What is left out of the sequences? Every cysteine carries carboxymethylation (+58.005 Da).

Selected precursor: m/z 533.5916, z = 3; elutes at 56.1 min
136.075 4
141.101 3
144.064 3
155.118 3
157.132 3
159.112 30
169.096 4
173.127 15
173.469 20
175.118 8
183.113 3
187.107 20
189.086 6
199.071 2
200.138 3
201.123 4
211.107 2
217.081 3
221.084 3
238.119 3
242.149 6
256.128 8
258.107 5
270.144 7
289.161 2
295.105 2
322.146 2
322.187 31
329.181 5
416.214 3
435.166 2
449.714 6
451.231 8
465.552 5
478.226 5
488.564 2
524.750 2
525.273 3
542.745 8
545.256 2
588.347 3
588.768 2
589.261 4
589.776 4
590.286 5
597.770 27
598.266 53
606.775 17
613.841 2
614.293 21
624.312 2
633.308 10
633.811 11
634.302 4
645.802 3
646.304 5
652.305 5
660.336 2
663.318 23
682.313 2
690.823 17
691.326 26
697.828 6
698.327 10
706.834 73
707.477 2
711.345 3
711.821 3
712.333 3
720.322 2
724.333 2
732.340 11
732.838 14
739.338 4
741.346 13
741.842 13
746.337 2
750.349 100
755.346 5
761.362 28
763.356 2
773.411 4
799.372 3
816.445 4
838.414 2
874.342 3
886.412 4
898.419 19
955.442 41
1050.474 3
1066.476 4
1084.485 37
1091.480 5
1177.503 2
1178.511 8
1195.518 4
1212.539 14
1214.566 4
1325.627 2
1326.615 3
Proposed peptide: VSSLQEGHFYEFR, 99%
Modified residues: none
Molecular formula: C73H103N19O22
Calculated mass: 1597.7525 Da
Error: +0.3 ppm
Explained intensity: 70%
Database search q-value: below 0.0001
What each peak is:
- y1, 175.12
- y2, 322.19
- y3, 451.23
- y4, 614.29
- y5, 761.36
- y6, 898.42
- y6^2+, 449.71
- y7, 955.44
- y7^2+, 478.23
- y8, 1084.49
- y8^2+, 542.75
- y9, 1212.54
- y9^2+, 606.78
- y10, 1325.63
- y10^2+, 663.32
- y11^2+, 706.83
- y12^2+, 750.35
- b2, 187.11
- y8-H2O, 1066.48
- y9-NH3, 1195.52
- y9-H2O^2+, 597.77
- y9-NH3^2+, 598.27
- y11-H2O^2+, 697.83
- y11-NH3^2+, 698.33
- y12-H2O^2+, 741.35
- y12-NH3^2+, 741.84
- b2-H2O, 169.10
- b3-H2O, 256.13
- a2, 159.11
- int SL-CO, 173.13
- int SL-H2O, 183.11
- int SL, 201.12
- int LQ, 242.15
- int QE, 258.11
- int SLQ, 329.18
- int SSLQ, 416.21
- Y immonium, 136.08

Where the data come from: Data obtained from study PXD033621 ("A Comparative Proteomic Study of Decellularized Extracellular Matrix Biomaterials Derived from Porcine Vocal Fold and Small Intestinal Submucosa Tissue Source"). Derived from Sus scrofa. Sample conditions: material: vocal fold; treatment: native (not decellularized). The protease used was trypsin. What were the spectra measured on? Orbitrap Fusion.